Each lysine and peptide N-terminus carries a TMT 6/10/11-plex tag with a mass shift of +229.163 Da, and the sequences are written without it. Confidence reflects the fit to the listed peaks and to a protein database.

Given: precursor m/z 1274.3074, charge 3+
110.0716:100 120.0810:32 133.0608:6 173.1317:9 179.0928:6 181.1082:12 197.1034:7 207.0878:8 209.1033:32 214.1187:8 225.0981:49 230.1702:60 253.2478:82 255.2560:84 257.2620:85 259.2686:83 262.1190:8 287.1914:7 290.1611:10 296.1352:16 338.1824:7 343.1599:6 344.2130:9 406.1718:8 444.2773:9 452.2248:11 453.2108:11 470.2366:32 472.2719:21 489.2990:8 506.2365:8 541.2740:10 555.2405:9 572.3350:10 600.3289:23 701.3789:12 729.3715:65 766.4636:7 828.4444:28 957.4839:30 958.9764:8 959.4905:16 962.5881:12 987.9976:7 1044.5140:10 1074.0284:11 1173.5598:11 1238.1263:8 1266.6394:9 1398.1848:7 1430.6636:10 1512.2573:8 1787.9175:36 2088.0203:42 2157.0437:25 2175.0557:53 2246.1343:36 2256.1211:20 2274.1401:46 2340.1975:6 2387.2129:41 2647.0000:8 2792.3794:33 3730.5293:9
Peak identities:
133.0608 y1
470.2366 y4
541.2740 y5
287.1914 b1
344.2130 b2
472.2719 b3
600.3289 b4
729.3715 b5
828.4444 b6
957.4839 b7
1044.5140 b8
1173.5598 b9
1430.6636 b11
1787.9175 b12
958.9764 b13++
2088.0203 b15
2175.0557 b16
2274.1401 b17
2387.2129 b18
2792.3794 b22
452.2248 y4-H2O
453.2108 y4-NH3
2157.0437 b16-H2O
2256.1211 b17-H2O
444.2773 a3
572.3350 a4
701.3789 a5
2246.1343 a17
181.1082 internal AH-CO
197.1034 internal HS-CO
207.0878 internal HS-H2O
209.1033 internal AH
214.1187 internal NV
225.0981 internal HS
262.1190 internal FN
296.1352 internal AHS
338.1824 internal HSL
343.1599 internal NVE
406.1718 internal SGFN
110.0716 immonium H
120.0810 immonium F
230.1702 intact tag
Top candidate: GGQQEVESEEQKEGNSVLSGFNVEFLAHSLN 0.99
Chemical formula: C159[13C]8H260N42[15N]2O58; Theoretical neutral mass: 3819.8957 Da; Residues the ladder does not order: E10-Q11, G14-N15, S19-N22, V23-L26, H28-L30

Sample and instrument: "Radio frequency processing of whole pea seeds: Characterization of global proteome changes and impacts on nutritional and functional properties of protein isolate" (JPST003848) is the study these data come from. The sample was obtained from Lathyrus oleraceus subsp. oleraceus. Sample conditions: material: seed protein isolate. The peptides result from digestion with trypsin. Source instrument: Q Exactive.